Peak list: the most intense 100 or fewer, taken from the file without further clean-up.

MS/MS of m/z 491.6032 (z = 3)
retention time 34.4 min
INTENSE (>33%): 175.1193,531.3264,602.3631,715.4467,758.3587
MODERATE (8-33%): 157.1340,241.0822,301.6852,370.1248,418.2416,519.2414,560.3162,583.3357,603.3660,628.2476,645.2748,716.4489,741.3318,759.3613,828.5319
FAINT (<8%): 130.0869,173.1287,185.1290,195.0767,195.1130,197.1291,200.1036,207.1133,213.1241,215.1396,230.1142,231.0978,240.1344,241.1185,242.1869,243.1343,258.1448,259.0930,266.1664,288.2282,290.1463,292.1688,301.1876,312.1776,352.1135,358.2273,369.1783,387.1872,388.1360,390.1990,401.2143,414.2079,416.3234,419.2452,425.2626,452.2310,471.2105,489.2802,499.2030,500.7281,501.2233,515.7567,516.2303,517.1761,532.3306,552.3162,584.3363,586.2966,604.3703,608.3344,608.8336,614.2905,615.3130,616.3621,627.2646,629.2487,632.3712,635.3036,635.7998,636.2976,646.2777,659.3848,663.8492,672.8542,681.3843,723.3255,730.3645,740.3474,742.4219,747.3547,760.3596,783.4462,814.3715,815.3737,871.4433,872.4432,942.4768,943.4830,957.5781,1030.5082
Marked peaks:
* 175.1193 = y1 +R
* 290.1463 = y2 +D
* 418.2416 = y3 +K
* 531.3264 = y4 +L
* 266.1664 = y4++
* 602.3631 = y5 +A
* 301.6852 = y5++
* 715.4467 = y6 +I
* 358.2273 = y6++
* 828.5319 = y7 +L
* 957.5781 = y8 +E
* 608.3344 = y10++ +EE
* 672.8542 = y11++ +E
* 258.1448 = b2 +KE
* 387.1872 = b3 +E
* 516.2303 = b4 +E
* 645.2748 = b5 +E
* 758.3587 = b6 +L
* 871.4433 = b7 +I
* 942.4768 = b8 +A
* 401.2143 = y3-NH3
* 663.8492 = y11-H2O++
* 240.1344 = b2-H2O
* 241.1185 = b2-NH3
* 369.1783 = b3-H2O
* 499.2030 = b4-NH3
* 627.2646 = b5-H2O
* 628.2476 = b5-NH3
* 740.3474 = b6-H2O
* 741.3318 = b6-NH3
* 730.3645 = a6
* 157.1340 = int. IA-CO
* 185.1290 = int. IA
* 215.1396 = int. EL-CO
* 231.0978 = int. EE-CO
* 241.0822 = int. EE-H2O
* 242.1869 = int. LK
* 243.1343 = int. EL
* 259.0930 = int. EE
* 370.1248 = int. EEE-H2O
* 388.1360 = int. EEE
* 501.2233 = int. EEEL
* 517.1761 = int. EEEE
* 419.2452 = y3 iso1
* 532.3306 = y4 iso1
* 603.3660 = y5 iso1
* 604.3703 = y5 iso2
* 608.8336 = y10++ iso1
* 629.2487 = b5-NH3 iso1
* 646.2777 = b5 iso1
* 716.4489 = y6 iso1
* 759.3613 = b6 iso1
* 760.3596 = b6 iso2
* 872.4432 = b7 iso1
* 943.4830 = b8 iso1
Possible identities:
  KEEEELIALKDR: 99%
PTMs: none | Molecular formula: C63H109N17O23 | Calculated monoisotopic mass: 1471.7882 Da | Precursor error: -0.3 ppm | Matched intensity: 77% | Backbone bonds with an ion: 11 of 11 | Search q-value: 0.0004 | Taxon: Mus musculus | Stretches of unproven order: none

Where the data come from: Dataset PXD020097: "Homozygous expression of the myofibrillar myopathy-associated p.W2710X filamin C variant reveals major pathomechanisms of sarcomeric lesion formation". The sample originates from Mus musculus. Recorded for this sample: material: soleus muscle fiber sarcoplasm, laser-microdissected; extract: tryptic digest. The protease used was trypsin. MS instrument: Q Exactive.